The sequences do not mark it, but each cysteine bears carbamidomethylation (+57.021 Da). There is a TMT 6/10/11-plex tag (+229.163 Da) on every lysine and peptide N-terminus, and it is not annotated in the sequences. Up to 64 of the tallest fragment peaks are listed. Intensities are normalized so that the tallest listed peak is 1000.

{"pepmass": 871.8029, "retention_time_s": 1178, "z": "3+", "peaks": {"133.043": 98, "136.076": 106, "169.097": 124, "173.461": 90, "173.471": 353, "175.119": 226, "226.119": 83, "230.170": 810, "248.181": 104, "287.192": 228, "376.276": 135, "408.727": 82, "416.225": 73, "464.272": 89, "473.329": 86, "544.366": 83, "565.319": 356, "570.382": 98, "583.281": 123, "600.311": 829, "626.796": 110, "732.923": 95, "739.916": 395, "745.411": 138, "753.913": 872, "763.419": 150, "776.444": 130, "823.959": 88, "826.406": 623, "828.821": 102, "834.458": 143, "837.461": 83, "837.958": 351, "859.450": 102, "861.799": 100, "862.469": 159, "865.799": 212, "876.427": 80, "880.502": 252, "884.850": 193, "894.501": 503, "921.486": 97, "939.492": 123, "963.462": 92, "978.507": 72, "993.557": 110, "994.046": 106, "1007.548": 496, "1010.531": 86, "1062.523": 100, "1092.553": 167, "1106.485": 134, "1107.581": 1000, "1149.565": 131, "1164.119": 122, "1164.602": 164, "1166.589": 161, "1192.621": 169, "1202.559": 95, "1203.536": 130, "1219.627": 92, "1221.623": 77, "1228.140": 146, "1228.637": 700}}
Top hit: GPSSSSGSSVSKPALPEPSGPSR
P(correct): 99%
Elemental formula: C105[13C]8H187N29[15N]2O39
Precursor error: +2.2 ppm
Protein match: Seipin-like protein (CTHT_0042810, G0SAM5)
Residues: 386-408
Taxon: Chaetomium thermophilum
Order taken from the database: P2-S8, P16-E17, P18-S19, G20-S22
Matched peaks: {"y1": 175.119, "y4": 416.225, "y6": 600.311, "y8": 826.406, "y9": 939.492, "y10": 1010.531, "y11": 1107.581, "y12²⁺": 732.923, "y13²⁺": 776.444, "b1": 287.192, "b8": 876.427, "b9": 963.462, "b10": 1062.523, "b11": 1149.565, "b12²⁺": 753.913, "b14²⁺": 837.958, "b15²⁺": 894.501, "b17²⁺": 1007.548, "y6-NH3": 583.281, "y9-H2O": 921.486, "precursor-H2O³⁺": 865.799, "int. PA": 169.097, "int. VSK": 544.366, "intact tag": 230.170}

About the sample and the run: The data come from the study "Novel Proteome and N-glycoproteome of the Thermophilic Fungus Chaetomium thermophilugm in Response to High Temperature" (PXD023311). Material from Thermochaetoides thermophila was analysed. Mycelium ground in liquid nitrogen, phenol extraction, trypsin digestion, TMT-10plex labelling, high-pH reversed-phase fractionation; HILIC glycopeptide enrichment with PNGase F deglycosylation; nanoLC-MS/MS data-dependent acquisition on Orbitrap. Sample details: strain: CGMCC 3.17990; material: mycelium; medium: CCM medium; time: 3 days growth; temperature: 30, 50 and 55 °C mixed in one TMT set; fraction: 3. Protease for the digest: trypsin. The instrument in this experiment was Q Exactive Plus; ions were fragmented by HCD.